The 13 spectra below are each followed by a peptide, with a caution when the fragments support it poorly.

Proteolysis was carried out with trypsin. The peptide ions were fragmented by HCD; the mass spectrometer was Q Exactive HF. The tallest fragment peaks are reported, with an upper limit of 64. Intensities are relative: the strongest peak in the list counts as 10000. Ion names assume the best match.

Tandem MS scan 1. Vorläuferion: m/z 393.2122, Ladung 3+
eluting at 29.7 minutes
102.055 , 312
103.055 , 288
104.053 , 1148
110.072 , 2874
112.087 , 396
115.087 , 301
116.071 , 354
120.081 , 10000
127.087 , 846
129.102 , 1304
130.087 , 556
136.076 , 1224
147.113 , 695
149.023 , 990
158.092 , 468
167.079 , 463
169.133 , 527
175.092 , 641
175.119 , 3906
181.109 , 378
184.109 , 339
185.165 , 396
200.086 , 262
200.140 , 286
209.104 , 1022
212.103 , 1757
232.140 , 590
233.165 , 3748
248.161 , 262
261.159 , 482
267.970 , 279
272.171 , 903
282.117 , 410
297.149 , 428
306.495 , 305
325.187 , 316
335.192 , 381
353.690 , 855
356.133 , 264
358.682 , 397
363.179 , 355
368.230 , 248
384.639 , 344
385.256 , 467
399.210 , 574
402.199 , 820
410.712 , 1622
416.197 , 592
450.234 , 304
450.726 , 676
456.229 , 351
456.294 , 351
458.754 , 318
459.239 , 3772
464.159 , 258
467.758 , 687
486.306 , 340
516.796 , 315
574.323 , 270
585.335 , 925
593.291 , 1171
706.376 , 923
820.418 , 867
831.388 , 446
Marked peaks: {"175.119": "y1+ +R", "399.210": "y3+ +SH", "593.291": "y4+ +H[Carbamidomethyl]", "297.149": "y4++", "706.376": "y5+ +L", "353.690": "y5++", "820.418": "y6+ +N", "410.712": "y6++", "459.239": "y7++ +P", "306.495": "y7+++", "261.159": "b2+ +FL", "585.335": "b5+ +PNL", "158.092": "y1-NH3+", "402.199": "y6-NH3++", "450.234": "y7-H2O++", "450.726": "y7-NH3++", "233.165": "a2+", "184.109": "int. PN-CO", "212.103": "int. PN", "282.117": "int. H[Carbamidomethyl]S", "325.187": "int. LPN", "110.072": "Imm-H", "112.087": "Imm-R-NH3", "120.081": "Imm-F"}
Call: FLPNLH[Carbamidomethyl]SHR
Probability correct: 60%
Close rivals: FLPNLHSH[Carbamidomethyl]R 10%; another sequence or form 30%

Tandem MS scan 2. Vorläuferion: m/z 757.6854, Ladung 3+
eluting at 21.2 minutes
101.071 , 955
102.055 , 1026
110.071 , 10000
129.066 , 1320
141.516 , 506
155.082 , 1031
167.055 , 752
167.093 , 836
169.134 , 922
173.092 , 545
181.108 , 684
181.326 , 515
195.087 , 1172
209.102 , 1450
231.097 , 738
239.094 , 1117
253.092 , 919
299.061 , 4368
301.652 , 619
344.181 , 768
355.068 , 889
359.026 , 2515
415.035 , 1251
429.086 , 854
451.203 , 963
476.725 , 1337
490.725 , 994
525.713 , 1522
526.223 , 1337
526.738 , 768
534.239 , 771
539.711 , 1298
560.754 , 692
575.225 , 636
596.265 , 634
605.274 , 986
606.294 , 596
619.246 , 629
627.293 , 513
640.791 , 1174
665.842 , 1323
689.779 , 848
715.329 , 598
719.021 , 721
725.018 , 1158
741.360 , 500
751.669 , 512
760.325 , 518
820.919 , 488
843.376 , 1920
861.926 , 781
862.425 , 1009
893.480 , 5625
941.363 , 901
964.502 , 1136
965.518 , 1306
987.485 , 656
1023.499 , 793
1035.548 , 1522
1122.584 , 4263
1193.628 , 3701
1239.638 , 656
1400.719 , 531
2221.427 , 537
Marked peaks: {"344.181": "y3+ +PVE", "893.480": "y8+", "964.502": "y9+ +A", "1035.548": "y10+ +A", "1122.584": "y11+ +S", "1193.628": "y12+ +A", "665.842": "y13++ +H", "129.066": "b2+ +GA", "451.203": "b6+", "941.363": "b10+", "539.711": "b11++ +H", "575.225": "b12++ +A", "689.779": "b15++ +SAA", "861.926": "y17-H3PO4++", "987.485": "y20-H3PO4++", "534.239": "b7-H3PO4+", "605.274": "b8-H3PO4+", "843.376": "b10-H3PO4+", "490.725": "b11-H3PO4++", "640.791": "b15-H3PO4++", "101.071": "a2+", "725.018": "precursor-H3PO4+++", "751.669": "precursor-H2O+++", "155.082": "int. AT-H2O", "167.093": "int. GH-CO", "173.092": "int. AT", "181.108": "int. HA-CO", "195.087": "int. GH", "209.102": "int. HA", "102.055": "Imm-E", "110.071": "Imm-H", "862.425": "y17-H3PO4++ isotope"}
Call: GAAGGHT[Phospho]ATHHASAAPARPQPVE
Probability correct: 75%
Close rivals: GAAGGHTAT[Phospho]HHASAAPARPQPVE 20%

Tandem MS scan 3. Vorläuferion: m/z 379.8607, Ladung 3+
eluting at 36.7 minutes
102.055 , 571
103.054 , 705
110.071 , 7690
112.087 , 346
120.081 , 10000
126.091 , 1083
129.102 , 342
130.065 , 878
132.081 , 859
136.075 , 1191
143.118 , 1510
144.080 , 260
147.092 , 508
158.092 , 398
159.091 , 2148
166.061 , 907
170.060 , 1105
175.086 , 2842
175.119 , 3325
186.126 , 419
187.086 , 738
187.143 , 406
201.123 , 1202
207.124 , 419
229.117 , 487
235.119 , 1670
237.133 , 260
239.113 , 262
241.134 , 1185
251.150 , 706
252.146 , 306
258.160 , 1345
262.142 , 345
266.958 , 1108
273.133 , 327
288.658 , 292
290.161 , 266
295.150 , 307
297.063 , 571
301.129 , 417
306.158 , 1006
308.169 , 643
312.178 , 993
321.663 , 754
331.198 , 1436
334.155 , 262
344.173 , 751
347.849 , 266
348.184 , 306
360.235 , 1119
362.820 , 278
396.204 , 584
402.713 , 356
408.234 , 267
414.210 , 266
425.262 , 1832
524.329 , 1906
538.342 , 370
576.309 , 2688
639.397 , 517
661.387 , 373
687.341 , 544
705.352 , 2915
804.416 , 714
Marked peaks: {"175.119": "y1+ +R", "360.235": "y2+ +K[Carbamidomethyl]", "576.309": "y4+ +SE", "288.658": "y4++", "705.352": "y5+ +E", "804.416": "y6+ +V", "402.713": "y6++", "334.155": "b2+ +FW", "158.092": "y1-NH3+", "687.341": "y5-H2O+", "344.173": "y5-H2O++", "306.158": "a2+", "102.055": "Imm-E", "112.087": "Imm-R-NH3", "120.081": "Imm-F", "159.091": "Imm-W"}
Call: FWVESEK[Carbamidomethyl]R
Probability correct: 75%
Close rivals: another sequence or form 25%

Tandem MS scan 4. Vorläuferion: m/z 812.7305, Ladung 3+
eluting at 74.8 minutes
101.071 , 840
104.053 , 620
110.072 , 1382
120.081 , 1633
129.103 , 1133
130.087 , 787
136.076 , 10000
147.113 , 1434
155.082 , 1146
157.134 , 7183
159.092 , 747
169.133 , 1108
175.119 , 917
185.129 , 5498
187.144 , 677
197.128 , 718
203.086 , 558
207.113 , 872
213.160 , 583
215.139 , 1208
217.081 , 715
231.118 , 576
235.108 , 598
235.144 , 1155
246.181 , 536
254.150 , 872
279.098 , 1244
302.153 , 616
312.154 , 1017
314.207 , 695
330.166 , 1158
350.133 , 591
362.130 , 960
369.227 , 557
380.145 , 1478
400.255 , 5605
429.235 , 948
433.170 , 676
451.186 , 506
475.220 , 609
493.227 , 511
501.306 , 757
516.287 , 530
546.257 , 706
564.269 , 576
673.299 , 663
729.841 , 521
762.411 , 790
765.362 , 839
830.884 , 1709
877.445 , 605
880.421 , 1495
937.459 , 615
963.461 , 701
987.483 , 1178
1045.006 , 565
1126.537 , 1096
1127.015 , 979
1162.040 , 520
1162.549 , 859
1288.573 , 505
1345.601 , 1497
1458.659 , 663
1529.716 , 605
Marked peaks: {"147.113": "y1+ +K", "246.181": "y2+ +V", "400.255": "y4+ +PG", "501.306": "y5+ +T", "762.411": "y7+ +FN", "1288.573": "y12+", "1345.601": "y13+ +G", "673.299": "y13++", "1458.659": "y14+ +L", "729.841": "y14++", "1529.716": "y15+ +A", "765.362": "y15++", "830.884": "y16++ +M", "880.421": "y17++ +V", "987.483": "y19++ +TL", "1045.006": "y20++ +D", "1126.537": "y21++ +Y", "1162.040": "y22++ +A", "185.129": "b2+ +IA", "564.269": "b5+ +YDT", "129.103": "y1-H2O+", "130.087": "y1-NH3+", "546.257": "b5-H2O+", "157.134": "a2+", "155.082": "int. PG", "187.144": "int. TL-CO", "197.128": "int. TL-H2O", "203.086": "int. MA", "207.113": "int. AY-CO", "213.160": "int. LV", "215.139": "int. TL", "217.081": "int. DT", "231.118": "int. VM", "235.108": "int. AY", "254.150": "int. PGV", "279.098": "int. YD", "302.153": "int. VMA", "312.154": "int. DTL-H2O", "314.207": "int. TLV", "330.166": "int. DTL", "350.133": "int. AYD", "380.145": "int. YDT", "429.235": "int. DTLV", "451.186": "int. AYDT", "493.227": "int. YDTL", "104.053": "Imm-M", "120.081": "Imm-F", "136.076": "Imm-Y", "1162.549": "y22++ isotope"}
Call: IAYDTLVMALGSTSNDFNTPGVK with a sodium ion in place of a proton (+21.982 Da) (unlocalised)
Probability correct: 90%

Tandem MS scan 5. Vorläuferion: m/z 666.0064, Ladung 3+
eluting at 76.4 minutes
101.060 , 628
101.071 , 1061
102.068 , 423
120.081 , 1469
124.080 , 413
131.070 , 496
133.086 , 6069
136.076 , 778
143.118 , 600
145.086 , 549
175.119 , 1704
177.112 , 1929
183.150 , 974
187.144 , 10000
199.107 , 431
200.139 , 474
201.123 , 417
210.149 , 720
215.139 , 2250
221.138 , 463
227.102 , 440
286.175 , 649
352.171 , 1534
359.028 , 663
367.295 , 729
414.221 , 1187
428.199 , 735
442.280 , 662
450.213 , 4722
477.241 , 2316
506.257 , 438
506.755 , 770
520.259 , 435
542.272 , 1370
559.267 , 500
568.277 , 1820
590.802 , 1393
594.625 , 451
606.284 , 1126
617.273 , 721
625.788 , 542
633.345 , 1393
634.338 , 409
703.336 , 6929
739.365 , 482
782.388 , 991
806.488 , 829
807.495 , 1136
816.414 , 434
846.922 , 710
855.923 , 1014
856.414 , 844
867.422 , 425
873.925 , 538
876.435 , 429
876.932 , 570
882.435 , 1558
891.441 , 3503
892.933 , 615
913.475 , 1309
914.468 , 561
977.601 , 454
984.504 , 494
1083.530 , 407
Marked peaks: {"175.119": "y1+ +R", "477.241": "y5+", "606.284": "y6+ +E", "703.336": "y7+ +P", "352.171": "y7++", "816.414": "y8+ +I", "913.475": "y9+ +P", "984.504": "y10+ +A", "625.788": "y12++ +D[Cation:Ca]L", "782.388": "y15++ +SLL", "855.923": "y16++ +F", "891.441": "y17++ +A", "594.625": "y17+++", "215.139": "b2+ +TI", "286.175": "b3+ +A", "1083.530": "b10+", "617.273": "y12-NH3++", "846.922": "y16-H2O++", "882.435": "y17-H2O++", "187.144": "a2+", "199.107": "int. PE-CO", "201.123": "int. SL", "227.102": "int. PE", "120.081": "Imm-F"}
Call: TIAFSLLDLAPIPEGSSAR plus a calcium ion in place of two protons (+37.947 Da), site not determined
Probability correct: 90%

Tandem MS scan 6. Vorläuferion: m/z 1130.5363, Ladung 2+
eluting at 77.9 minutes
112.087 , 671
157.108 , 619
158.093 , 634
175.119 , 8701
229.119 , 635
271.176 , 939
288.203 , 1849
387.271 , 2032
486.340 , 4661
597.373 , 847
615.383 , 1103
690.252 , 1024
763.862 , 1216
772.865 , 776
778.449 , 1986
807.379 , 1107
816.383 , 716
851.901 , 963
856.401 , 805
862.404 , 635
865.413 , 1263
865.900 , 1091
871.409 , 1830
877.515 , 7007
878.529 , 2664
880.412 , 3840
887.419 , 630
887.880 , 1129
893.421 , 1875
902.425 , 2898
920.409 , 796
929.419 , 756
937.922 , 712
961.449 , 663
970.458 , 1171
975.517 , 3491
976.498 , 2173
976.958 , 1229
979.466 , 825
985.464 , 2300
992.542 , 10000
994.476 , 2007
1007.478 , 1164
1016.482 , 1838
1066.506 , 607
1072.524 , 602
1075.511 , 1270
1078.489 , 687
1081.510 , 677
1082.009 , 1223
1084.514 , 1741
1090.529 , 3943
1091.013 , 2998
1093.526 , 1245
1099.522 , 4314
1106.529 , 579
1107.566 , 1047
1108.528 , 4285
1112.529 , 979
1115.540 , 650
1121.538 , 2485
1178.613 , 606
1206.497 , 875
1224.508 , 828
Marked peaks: -
Call: none found

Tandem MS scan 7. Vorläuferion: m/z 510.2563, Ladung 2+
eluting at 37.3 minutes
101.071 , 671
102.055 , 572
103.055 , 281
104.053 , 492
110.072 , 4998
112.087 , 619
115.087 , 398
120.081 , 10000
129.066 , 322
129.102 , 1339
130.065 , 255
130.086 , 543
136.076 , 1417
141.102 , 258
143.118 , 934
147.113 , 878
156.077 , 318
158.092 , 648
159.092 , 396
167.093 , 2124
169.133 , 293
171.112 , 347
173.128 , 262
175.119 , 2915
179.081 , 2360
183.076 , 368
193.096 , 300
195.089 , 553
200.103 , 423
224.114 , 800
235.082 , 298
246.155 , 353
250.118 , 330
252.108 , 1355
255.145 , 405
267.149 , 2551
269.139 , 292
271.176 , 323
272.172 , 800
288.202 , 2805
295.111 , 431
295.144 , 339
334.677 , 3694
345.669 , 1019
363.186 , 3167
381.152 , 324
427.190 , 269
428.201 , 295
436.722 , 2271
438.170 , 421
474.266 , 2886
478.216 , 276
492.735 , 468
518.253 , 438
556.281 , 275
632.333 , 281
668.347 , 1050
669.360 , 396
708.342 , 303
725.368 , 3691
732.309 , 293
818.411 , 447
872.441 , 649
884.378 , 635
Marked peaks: {"175.119": "y1+ +R", "288.202": "y2+ +L", "474.266": "y4+ +GE", "668.347": "y5+ +H[Carbamidomethyl]", "334.677": "y5++", "725.368": "y6+ +G", "363.186": "y6++", "872.441": "y7+ +F", "436.722": "y7++", "295.144": "b2+ +FF", "732.309": "b6+", "158.092": "y1-NH3+", "271.176": "y2-NH3+", "708.342": "y6-NH3+", "267.149": "a2+", "224.114": "int. GH[Carbamidomethyl]-CO", "252.108": "int. GH[Carbamidomethyl]", "381.152": "int. H[Carbamidomethyl]GE", "438.170": "int. GH[Carbamidomethyl]GE", "102.055": "Imm-E", "110.072": "Imm-H", "112.087": "Imm-R-NH3", "120.081": "Imm-F"}
Call: FFGH[Carbamidomethyl]GELR
Probability correct: 75%
Close rivals: another sequence or form 25%

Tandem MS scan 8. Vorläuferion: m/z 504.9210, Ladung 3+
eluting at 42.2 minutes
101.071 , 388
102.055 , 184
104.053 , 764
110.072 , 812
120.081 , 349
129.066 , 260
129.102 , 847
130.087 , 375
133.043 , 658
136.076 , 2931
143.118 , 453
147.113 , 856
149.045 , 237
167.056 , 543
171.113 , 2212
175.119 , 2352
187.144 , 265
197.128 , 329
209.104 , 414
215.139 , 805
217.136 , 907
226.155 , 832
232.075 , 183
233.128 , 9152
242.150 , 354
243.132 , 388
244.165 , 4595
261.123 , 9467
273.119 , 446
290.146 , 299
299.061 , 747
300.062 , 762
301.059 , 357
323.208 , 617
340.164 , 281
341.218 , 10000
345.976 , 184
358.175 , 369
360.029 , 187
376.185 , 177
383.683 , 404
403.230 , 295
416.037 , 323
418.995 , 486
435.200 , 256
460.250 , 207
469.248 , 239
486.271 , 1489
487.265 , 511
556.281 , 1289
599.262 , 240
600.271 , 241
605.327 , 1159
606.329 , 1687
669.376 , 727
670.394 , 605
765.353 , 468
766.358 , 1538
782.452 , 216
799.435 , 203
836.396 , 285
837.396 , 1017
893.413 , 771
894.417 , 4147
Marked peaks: {"147.113": "y1+ +K", "469.248": "y4+ +AH[Carbamidomethyl]G", "556.281": "y5+ +S", "669.376": "y6+ +I", "782.452": "y7+ +L", "129.102": "y1-H2O+", "130.087": "y1-NH3+", "217.136": "a2+", "101.071": "Imm-Q", "102.055": "Imm-E", "104.053": "Imm-M", "110.072": "Imm-H"}
Call: MLEDQNLISAH[Carbamidomethyl]GK
Probability correct: 40%
Close rivals: another sequence or form 60%

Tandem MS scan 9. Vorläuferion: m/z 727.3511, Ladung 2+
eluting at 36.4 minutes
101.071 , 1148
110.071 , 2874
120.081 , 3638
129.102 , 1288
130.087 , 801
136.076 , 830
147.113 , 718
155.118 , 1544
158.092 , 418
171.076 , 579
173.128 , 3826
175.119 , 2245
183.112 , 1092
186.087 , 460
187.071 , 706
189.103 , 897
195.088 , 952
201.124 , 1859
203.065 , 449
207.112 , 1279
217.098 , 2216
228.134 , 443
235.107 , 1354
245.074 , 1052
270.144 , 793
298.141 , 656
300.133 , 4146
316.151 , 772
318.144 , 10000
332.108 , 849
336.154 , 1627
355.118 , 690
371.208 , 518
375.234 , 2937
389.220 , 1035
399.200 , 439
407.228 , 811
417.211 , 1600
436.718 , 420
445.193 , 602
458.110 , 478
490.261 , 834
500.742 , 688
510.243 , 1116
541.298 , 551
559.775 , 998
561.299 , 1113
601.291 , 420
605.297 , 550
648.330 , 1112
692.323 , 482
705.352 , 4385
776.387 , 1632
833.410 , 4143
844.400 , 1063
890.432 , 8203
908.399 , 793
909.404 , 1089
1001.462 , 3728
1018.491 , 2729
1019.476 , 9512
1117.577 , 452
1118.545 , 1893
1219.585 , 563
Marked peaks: {"175.119": "y1+ +R", "375.234": "y3+ +TV", "490.261": "y4+ +D", "561.299": "y5+ +A", "648.330": "y6+ +S", "705.352": "y7+ +G", "776.387": "y8+ +A", "833.410": "y9+ +G", "417.211": "y9++", "890.432": "y10+ +G", "1019.476": "y11+ +Q[Deamidated]", "510.243": "y11++", "1118.545": "y12+ +V", "559.775": "y12++", "1219.585": "y13+ +T", "235.107": "b2+ +FS", "336.154": "b3+ +T", "158.092": "y1-NH3+", "436.718": "y10-H2O++", "1001.462": "y11-H2O+", "601.291": "y13-H2O++", "217.098": "b2-H2O+", "318.144": "b3-H2O+", "207.112": "a2+", "173.128": "int. TV-CO", "183.112": "int. TV-H2O", "186.087": "int. GGA", "187.071": "int. Q[Deamidated]G", "201.124": "int. TV", "298.141": "int. DTV-H2O", "316.151": "int. DTV", "120.081": "Imm-F"}
Call: FSTVQ[Deamidated]GGAGSADTVR
Probability correct: 98%

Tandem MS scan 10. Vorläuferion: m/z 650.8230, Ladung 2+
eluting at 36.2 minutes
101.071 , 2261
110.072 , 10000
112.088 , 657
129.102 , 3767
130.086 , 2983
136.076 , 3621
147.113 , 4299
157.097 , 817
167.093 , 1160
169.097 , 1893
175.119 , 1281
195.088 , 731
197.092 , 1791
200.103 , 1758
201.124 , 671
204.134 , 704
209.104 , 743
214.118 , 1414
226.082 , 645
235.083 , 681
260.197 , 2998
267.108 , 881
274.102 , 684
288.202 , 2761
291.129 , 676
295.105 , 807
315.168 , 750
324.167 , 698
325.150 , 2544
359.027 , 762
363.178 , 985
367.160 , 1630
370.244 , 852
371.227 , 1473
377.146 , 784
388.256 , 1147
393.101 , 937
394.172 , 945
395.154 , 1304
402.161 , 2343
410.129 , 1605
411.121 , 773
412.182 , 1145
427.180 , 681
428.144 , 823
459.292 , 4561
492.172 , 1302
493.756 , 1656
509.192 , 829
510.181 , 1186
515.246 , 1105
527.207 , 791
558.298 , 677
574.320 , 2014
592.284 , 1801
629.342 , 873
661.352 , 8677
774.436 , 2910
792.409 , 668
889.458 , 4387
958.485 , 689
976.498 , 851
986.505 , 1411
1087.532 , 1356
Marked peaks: {"147.113": "y1+ +K", "260.197": "y2+ +I", "388.256": "y3+ +Q", "459.292": "y4+ +A", "574.320": "y5+ +D", "661.352": "y6+ +S", "774.436": "y7+ +I", "889.458": "y8+ +D", "976.498": "y9+ +S", "1087.532": "y10+ +Q[Ammonia-loss]", "214.118": "b2+ +VN", "325.150": "b3+ +Q[Ammonia-loss]", "412.182": "b4+ +S", "527.207": "b5+ +D", "129.102": "y1-H2O+", "130.086": "y1-NH3+", "370.244": "y3-H2O+", "371.227": "y3-NH3+", "958.485": "y9-H2O+", "592.284": "y11-H2O++", "197.092": "b2-NH3+", "394.172": "b4-H2O+", "395.154": "b4-NH3+", "510.181": "b5-NH3+", "200.103": "int. AQ", "201.124": "int. IS", "226.082": "int. NQ[Ammonia-loss]", "274.102": "int. SDA", "402.161": "int. SDAQ", "427.180": "int. Q[Ammonia-loss]SDI", "428.144": "int. NQ[Ammonia-loss]SD", "101.071": "Imm-Q"}
Call: VNQ[Ammonia-loss]SDISDAQIK
Probability correct: 70%
Close rivals: VN[Ammonia-loss]QSDISDAQIK 5%; another sequence or form 25%

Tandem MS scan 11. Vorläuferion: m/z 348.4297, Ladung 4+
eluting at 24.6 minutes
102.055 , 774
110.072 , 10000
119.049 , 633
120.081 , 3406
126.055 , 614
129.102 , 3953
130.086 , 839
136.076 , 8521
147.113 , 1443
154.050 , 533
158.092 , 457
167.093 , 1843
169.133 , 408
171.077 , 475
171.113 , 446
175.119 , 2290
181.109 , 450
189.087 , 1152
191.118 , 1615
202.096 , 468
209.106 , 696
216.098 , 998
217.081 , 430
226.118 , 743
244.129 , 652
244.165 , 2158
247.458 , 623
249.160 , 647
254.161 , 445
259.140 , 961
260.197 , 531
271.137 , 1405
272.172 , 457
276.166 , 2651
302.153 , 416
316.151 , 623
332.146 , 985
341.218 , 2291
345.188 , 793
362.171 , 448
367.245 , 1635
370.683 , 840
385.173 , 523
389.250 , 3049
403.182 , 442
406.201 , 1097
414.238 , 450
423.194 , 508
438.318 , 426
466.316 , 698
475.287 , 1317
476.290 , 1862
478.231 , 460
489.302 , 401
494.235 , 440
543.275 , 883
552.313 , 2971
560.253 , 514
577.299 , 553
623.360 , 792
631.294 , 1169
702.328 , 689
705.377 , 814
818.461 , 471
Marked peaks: {"175.119": "y1+ +R", "276.166": "y2+ +T", "389.250": "y3+ +I", "552.313": "y4+ +Y", "345.188": "y5++ +H", "209.106": "b2+ +AH", "403.182": "b3+ +H[Carbamidomethyl]", "202.096": "b3++", "631.294": "b5+ +LD", "316.151": "b5++", "702.328": "b6+ +A", "406.201": "b10+++", "158.092": "y1-NH3+", "259.140": "y2-NH3+", "385.173": "b3-H2O+", "181.109": "a2+", "332.146": "int. HH[Carbamidomethyl]", "494.235": "int. H[Carbamidomethyl]LDA", "560.253": "int. HH[Carbamidomethyl]LD", "110.072": "Imm-H", "136.076": "Imm-Y"}
Call: AHH[Carbamidomethyl]LDAHYITR
Probability correct: 60%
Close rivals: AH[Carbamidomethyl]HLDAHYITR 25%; another sequence or form 15%

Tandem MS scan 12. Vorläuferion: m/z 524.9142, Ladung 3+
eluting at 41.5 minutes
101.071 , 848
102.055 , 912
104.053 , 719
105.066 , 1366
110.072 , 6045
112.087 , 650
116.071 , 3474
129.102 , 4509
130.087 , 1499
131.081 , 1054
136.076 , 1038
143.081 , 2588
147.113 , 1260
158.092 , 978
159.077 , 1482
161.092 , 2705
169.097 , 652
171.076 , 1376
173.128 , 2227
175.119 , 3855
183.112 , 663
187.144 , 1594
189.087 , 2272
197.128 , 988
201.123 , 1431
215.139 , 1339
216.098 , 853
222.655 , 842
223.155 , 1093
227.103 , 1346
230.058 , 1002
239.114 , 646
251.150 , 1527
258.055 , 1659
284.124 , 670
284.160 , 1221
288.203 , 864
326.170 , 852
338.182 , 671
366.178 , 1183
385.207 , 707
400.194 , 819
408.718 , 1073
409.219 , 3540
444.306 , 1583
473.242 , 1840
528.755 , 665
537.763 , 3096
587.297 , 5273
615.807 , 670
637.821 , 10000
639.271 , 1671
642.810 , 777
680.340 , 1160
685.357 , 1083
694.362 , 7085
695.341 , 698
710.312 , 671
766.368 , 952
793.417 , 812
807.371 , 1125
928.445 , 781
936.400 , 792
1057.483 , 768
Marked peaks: {"175.119": "y1+ +R", "338.182": "y2+ +Y", "409.219": "y3+ +A", "639.271": "y5+ +DN[Deamidated]", "710.312": "y6+ +A", "807.371": "y7+ +P", "936.400": "y8+ +E", "159.077": "b2+ +AS", "766.368": "b7+", "158.092": "y1-NH3+", "131.081": "a2+", "284.124": "int. PAD", "366.178": "int. DIH", "102.055": "Imm-E", "110.072": "Imm-H", "112.087": "Imm-R-NH3", "136.076": "Imm-Y"}
Call: ASDIHIEPADN[Deamidated]AYR
Probability correct: 98%

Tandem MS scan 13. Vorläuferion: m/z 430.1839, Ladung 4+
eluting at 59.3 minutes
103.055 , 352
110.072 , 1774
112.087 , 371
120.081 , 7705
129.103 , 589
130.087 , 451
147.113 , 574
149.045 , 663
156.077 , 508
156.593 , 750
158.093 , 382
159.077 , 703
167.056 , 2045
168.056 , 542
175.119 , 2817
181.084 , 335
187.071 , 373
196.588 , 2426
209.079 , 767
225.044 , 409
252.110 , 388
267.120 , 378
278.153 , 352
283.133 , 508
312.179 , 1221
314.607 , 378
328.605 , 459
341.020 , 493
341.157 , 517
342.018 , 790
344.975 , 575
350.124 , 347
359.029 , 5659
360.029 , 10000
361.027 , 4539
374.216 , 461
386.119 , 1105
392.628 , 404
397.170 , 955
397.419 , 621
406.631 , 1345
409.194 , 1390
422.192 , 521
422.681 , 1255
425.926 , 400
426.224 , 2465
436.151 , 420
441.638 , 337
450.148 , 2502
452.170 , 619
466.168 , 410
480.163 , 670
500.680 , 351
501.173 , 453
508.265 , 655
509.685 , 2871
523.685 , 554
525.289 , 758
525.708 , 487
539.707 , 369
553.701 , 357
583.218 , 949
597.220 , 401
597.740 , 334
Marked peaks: {"175.119": "y1+ +R", "312.179": "y2+ +H", "156.593": "y2++", "426.224": "y3+ +N", "525.289": "y4+ +V", "187.071": "b2+ +DA", "158.093": "y1-NH3+", "409.194": "y3-NH3+", "508.265": "y4-NH3+", "159.077": "a2+", "425.926": "precursor-NH3++++", "110.072": "Imm-H", "112.087": "Imm-R-NH3", "120.081": "Imm-F"}
Call: DAALSC[Carbamidomethyl]DQFFVNHR and a potassium ion in place of a proton (+37.956 Da), position not fixed by the fragments
Probability correct: 40%
Close rivals: another sequence or form 60%